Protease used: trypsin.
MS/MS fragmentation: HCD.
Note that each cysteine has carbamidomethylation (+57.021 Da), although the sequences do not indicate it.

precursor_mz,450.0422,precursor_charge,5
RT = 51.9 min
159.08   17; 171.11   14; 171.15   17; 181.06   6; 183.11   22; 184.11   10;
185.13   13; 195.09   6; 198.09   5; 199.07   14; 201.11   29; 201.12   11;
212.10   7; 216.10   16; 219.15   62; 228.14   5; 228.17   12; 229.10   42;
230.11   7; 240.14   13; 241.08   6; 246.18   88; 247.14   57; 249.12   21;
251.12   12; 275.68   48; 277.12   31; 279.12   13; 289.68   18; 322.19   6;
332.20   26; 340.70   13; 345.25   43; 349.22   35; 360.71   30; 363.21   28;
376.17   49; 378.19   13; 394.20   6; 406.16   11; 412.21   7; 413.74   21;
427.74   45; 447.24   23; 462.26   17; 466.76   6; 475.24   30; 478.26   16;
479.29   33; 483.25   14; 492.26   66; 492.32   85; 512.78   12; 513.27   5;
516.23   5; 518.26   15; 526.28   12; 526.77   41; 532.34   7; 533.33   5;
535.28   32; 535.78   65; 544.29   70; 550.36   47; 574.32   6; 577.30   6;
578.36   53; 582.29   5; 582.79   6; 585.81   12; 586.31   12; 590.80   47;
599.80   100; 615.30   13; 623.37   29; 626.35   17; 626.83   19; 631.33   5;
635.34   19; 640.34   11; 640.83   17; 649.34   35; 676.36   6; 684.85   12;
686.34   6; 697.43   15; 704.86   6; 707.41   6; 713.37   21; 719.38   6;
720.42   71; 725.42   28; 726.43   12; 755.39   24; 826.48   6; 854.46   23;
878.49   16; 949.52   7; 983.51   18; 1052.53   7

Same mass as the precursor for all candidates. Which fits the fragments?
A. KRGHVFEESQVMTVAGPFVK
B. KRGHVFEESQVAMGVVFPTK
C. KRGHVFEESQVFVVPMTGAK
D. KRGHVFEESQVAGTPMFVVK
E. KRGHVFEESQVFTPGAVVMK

Choice D, KRGHVFEESQVAGTPMFVVK. Totals of matched b and y ions: 16 for A, 16 for B, 14 for C, 23 for D and 14 for E.

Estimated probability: 99%
Interpreted peaks: 159.08 internal GT, 171.11 internal VA, 195.09 internal GH, 198.09 internal SQ-H2O, 201.11 internal PM-CO, 212.10 internal AGT-H2O, 216.10 internal SQ, 219.15 internal VF-CO, 228.14 internal QV, 228.17 y2-H2O, 229.10 internal PM, 230.11 internal AGT, 240.14 b4²⁺, 246.18 y2, 247.14 internal VF, 249.12 internal FE-CO, 251.12 internal MF-CO, 277.12 internal FE, 279.12 internal MF, 289.68 b5²⁺, 345.25 y3, 360.71 y6²⁺, 363.21 b6²⁺, 376.17 internal PMF, 378.19 internal MFV, 406.16 internal FEE, 427.74 b7²⁺, 462.26 b4-NH3, 466.76 y9-NH3²⁺, 475.24 internal PMFV, 479.29 b4, 483.25 b8-H2O²⁺, 492.26 b8²⁺, 492.32 y4, 526.77 b9-H2O²⁺, 535.78 b9²⁺, 550.36 a5, 578.36 b5, 590.80 b10-H2O²⁺, 599.80 b10²⁺, 623.37 y5, 640.34 b11-H2O²⁺, 640.83 b11-NH3²⁺, 649.34 b11²⁺, 684.85 b12²⁺, 697.43 a6, 704.86 b13-NH3²⁺, 707.41 b6-H2O, 713.37 b13²⁺, 720.42 y6, 725.42 b6, 755.39 b14-NH3²⁺, 826.48 a7, 854.46 b7, 878.49 y8, 949.52 y9, 983.51 b8, 1052.53 b9-H2O